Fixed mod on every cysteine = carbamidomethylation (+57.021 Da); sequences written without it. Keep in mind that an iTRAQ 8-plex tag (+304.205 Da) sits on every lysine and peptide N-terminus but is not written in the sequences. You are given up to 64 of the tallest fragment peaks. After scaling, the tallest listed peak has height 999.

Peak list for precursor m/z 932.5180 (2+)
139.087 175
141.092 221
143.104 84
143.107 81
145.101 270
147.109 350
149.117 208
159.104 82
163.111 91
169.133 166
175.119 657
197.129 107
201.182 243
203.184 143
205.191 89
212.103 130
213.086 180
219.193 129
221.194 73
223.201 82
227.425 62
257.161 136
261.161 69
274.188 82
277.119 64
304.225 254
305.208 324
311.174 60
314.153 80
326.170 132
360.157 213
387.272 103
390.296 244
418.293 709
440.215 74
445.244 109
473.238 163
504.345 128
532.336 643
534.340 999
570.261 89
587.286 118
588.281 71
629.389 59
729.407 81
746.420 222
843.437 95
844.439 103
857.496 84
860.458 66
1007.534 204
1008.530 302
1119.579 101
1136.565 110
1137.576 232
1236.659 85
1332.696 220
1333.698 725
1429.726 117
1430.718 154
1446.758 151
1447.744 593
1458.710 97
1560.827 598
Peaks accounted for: y4 (534.340); b1 (418.293); y1 (175.119); b2 (532.336); a1 (390.296); y6 (746.420); y11 (1332.696); int(PDF) (360.157); y8 (1007.534); int(PVEF) (473.238); y12-17 13C (1430.718); y12 (1446.758); y2-17 (257.161); int(PVE) (326.170); a2 (504.345); int(PVEFN) (587.286); y12-17 (1429.726); y9 (1136.565); y7-17 13C (844.439); y3 (387.272); y7-17 (843.437); b5 (857.496); y2 (274.188); y6-17 (729.407); int(NPVE) (440.215); y7 (860.458); int(NPV) (311.174); b3 (629.389)
Match: INPVEFNPDFIVR 99%
Elemental formula: C80[13C]7H134N21[15N]O23 | Error: +0.9 ppm | Share of listed intensity explained: 48% | Backbone bonds with an ion: 11 of 12 | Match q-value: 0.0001 | From protein: Multifunctional methyltransferase subunit TRM112-like protein (TRMT112, A0A452FVR4) | Protein positions: 32-44

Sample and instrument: The sample was taken from Capra hircus. Sample conditions: strain: Anhui white goat; material: ovary; itraq mix: prepubertal and pubertal ovaries. The protease used was trypsin. These spectra were measured on Q Exactive HF.